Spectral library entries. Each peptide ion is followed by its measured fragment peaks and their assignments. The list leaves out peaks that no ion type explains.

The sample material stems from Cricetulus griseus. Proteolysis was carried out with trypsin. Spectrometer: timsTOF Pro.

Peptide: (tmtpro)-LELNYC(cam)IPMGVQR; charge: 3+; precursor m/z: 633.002
136.077:95 [immonium Y]  547.339:52 [b2+]  590.306:18 [y5+]  660.421:34 [b3+]  670.331:11 [y6-NH3+]  687.359:100 [y6+]
774.463:67 [b4+]  800.443:7 [y7+]  937.532:5 [b5+]  960.473:8 [y8+]
Conf.: near certain, 99%